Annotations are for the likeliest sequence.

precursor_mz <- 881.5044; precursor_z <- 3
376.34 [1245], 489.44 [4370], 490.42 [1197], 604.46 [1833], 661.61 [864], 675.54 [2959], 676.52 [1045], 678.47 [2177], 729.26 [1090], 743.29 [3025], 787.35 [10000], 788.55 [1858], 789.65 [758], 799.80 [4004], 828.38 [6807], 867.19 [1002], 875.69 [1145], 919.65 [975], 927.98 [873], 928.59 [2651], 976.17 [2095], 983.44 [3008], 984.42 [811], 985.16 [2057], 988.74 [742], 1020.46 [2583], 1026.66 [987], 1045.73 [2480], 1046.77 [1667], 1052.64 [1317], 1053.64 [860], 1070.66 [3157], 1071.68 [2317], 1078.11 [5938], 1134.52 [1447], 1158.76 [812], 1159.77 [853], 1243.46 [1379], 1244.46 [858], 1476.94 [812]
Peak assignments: 376.34 -> y1 | 489.44 -> y2 | 604.46 -> y3 | 675.54 -> y4 | 788.55 -> y5 | 988.74 -> y7 | 1045.73 -> y8 | 1158.76 -> y9 | 787.35 -> y13^2 | 983.44 -> y17^2 | 678.47 -> b3 | 1070.66 -> b7 | 743.29 -> b11^2 | 799.80 -> b12^2 | 828.38 -> b13^2 | 927.98 -> b15^2 | 1020.46 -> b17^2 | 1134.52 -> b19^2 | 1052.64 -> b7-H2O | 661.61 -> y10^2 or b10^2 | 490.42 -> y2 13C | 676.52 -> y4 13C | 789.65 -> y5 13C | 1046.77 -> y8 13C | 1071.68 -> b7 13C
Proposed peptides:
1) (+229.16)-YREPPPTPPGYLGISLADLK(+229.16) [0.99]
Modified residues: a TMT 6/10/11-plex tag on the N-terminus and a TMT 6/10/11-plex tag on K20
Matched intensity: 73%
Bond coverage: 10 of 19
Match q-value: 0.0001
Protein's organism: Homo sapiens
Neutral mass: 2641.491 Da

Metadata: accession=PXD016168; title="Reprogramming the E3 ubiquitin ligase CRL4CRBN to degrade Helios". Origin (species): Homo sapiens. Peptides were produced with trypsin as the protease. The instrument in this experiment was Orbitrap Fusion Lumos; ions were fragmented by CID. Fragments were measured at unit resolution, so match them within 0.5 m/z.